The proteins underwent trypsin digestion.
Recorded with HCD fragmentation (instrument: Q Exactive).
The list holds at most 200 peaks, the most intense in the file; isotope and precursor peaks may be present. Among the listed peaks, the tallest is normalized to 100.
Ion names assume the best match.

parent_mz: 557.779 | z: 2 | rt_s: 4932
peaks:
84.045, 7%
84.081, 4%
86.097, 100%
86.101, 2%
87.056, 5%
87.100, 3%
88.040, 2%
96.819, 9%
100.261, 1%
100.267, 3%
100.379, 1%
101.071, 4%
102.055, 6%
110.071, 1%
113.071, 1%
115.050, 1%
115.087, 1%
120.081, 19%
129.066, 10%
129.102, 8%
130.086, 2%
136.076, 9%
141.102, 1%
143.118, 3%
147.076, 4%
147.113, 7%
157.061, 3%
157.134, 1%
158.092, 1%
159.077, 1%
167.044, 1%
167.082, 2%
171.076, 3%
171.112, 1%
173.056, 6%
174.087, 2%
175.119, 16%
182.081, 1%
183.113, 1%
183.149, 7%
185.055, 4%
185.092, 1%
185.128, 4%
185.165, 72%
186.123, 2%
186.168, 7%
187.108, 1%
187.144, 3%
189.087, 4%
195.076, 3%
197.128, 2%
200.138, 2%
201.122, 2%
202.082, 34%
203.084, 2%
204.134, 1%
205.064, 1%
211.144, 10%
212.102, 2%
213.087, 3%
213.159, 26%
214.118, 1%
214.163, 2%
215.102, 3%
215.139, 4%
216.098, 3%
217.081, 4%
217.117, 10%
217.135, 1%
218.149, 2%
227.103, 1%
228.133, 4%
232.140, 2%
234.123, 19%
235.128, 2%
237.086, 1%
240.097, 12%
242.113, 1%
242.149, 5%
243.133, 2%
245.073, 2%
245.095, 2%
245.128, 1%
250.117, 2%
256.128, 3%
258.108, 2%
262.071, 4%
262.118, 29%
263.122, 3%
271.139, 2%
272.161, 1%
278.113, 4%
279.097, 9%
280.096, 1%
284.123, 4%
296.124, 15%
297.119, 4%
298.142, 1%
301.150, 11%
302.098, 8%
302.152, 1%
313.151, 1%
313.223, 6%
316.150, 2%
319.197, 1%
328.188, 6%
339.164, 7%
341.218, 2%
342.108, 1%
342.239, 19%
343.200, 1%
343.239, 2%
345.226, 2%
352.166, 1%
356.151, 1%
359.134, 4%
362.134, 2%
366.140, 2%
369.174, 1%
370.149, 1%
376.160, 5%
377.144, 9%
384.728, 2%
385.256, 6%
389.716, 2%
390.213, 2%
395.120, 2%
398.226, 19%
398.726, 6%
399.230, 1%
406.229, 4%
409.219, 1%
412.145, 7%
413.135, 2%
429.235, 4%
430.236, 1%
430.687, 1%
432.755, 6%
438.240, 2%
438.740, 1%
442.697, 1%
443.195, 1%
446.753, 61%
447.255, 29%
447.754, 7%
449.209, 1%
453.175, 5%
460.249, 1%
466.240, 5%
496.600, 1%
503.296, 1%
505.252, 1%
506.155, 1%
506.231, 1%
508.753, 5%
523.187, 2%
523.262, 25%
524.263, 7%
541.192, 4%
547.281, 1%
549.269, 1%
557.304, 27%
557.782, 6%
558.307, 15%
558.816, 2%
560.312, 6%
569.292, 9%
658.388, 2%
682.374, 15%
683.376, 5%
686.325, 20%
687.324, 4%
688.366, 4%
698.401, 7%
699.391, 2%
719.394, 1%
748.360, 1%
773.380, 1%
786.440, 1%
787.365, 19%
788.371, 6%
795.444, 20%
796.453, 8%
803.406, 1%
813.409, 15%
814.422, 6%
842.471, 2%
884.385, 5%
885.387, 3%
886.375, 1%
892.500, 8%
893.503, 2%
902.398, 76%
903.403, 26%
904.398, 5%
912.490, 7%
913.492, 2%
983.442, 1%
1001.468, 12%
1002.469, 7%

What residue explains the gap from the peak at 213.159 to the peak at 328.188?
The residue mass of aspartate (D) is 115.027, which matches the gap of 115.029.

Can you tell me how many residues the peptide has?
Length: 10 residues.

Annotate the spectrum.
ion	m/z
y1	175.119
y3	409.219
y4	466.240
y5	523.262
y6	686.325
y7	787.365
y8	902.398
y9	1001.468
b2	213.159
b3	328.188
b4	429.235
y1-NH3	158.092
y4-NH3	449.209
y5-NH3	506.231
y8-H2O	884.385
y8-H2O(2+)	442.697
a2	185.165
precursor-NH3(2+)	549.269
precursor(2+)	557.782
YGG internal	278.113
VDT-H2O internal	298.142
VDT internal	316.150
imm(L/I)	86.097
imm(D)	88.040
imm(Y)	136.076
imm(L/I)+i	87.100
a2+i	186.168
b2+i	214.163
b4+i	430.236
y5+i	524.263
y6+i	687.324
y7+i	788.371
y8-H2O+i	885.387
y8+i	903.403
y8+2i	904.398
y9+i	1002.469

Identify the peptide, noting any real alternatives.
IVDTYGGYAR (very strong)

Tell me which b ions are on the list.
b2, b3 and b4.

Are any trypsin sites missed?
None were missed.

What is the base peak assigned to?
m/z 86.097 is assigned as imm(L/I), that is, the immonium ion of leucine or isoleucine.

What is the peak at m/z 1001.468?
mz=1001.468; ion=y9; description=the last 9 residues (VDTYGGYAR), charge 1+